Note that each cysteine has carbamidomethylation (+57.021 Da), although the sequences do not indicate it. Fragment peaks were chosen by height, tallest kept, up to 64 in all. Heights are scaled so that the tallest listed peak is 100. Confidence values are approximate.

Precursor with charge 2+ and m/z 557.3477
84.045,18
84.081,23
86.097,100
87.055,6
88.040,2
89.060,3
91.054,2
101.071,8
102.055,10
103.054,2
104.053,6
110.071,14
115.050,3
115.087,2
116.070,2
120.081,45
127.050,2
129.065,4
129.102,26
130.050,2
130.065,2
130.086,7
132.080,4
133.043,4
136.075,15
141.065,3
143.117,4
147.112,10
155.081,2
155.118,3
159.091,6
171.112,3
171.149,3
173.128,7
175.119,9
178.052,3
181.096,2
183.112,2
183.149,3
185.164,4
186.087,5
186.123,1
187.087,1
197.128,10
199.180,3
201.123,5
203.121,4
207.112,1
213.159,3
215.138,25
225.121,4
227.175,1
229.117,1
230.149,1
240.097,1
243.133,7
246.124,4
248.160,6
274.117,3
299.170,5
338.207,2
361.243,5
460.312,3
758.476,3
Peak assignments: 147.112 (y1) | 248.160 (y2) | 361.243 (y3) | 460.312 (y4) | 758.476 (y7) | 243.133 (b2) | 129.102 (y1-H2O) | 130.086 (y1-NH3) | 230.149 (y2-H2O) | 225.121 (b2-H2O) | 338.207 (b3-H2O) | 102.055 (a1) | 215.138 (a2) | 299.170 (internal LGQ) | 84.045 (E-H2O immonium) | 84.081 (K-NH3 immonium) | 86.097 (L/I immonium) | 101.071 (Q immonium)
Peptide: ELLGQIVLTK
Confidence: almost certain
Calculated monoisotopic mass: 1112.6805 Da; Mass error: +0.3 ppm; Intensity explained: 55%; Cleavages seen: 6 of 9; From protein: Piwi-like protein 1 (XELAEV_18014073mg, A0A974DSV2); Order taken from the database: E1-L2, G4-I6

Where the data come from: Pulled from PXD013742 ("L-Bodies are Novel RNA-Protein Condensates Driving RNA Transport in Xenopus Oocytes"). In terms of species, the sample is from Xenopus laevis. The study isolates L-bodies, RNA-protein condensates involved in RNA localization in Xenopus oocytes, and characterizes their proteome. Cross-linked stage II oocyte lysate was separated by size-exclusion chromatography, and void-volume fraction pools were immunoprecipitated with antibodies against an hnRNP protein or Staufen, or with control IgG, for LC-MS/MS. For digestion, trypsin was used. Spectrometer: Q Exactive.